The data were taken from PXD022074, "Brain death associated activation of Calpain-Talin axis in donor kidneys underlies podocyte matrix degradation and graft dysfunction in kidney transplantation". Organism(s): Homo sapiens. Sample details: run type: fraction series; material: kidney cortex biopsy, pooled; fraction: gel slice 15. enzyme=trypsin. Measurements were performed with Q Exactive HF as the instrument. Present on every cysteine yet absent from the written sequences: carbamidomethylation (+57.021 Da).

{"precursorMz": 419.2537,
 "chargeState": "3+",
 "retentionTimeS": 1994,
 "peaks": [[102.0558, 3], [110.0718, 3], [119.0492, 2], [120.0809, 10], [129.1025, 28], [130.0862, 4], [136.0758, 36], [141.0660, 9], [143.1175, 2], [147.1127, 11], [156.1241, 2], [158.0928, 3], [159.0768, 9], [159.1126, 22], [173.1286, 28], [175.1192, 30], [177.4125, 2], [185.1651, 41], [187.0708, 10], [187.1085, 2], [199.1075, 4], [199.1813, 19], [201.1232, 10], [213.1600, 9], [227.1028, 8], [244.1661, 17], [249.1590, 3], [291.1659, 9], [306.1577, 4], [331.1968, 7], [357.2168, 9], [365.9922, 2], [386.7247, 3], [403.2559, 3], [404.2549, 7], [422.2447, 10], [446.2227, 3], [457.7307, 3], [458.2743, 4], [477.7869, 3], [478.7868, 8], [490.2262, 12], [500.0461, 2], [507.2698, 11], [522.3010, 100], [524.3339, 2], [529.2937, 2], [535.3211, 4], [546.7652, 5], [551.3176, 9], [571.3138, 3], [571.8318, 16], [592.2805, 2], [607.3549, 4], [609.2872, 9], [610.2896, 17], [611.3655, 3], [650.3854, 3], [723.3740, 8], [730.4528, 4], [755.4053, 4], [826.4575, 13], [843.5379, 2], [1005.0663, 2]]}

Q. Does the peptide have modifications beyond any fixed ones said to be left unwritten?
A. No, nothing to report.

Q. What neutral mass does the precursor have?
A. 1254.739 Da [(m/z − 1.00728) × 3].

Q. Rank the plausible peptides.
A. LVSIAGTRPSVR 0.99

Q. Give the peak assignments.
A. y1-NH3 at 158.0928, y1 at 175.1192, a2 at 185.1651, b2 at 213.1600, y7++ at 386.7247, y8++ at 422.2447, y4 at 458.2743, y9++ at 478.7868, y10++ at 522.3010, y11++ at 571.8318, y8-NH3 at 826.4575

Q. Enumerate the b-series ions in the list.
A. b2.

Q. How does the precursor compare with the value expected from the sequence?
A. Calculated m/z: 419.2542; error: -1.2 ppm.

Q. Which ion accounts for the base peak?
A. The signal at m/z 522.3010 is annotated y10++: the last 10 residues (SIAGTRPSVR), charge 2+.

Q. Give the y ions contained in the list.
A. y1, y4, y7, y8, y9, y10 and y11.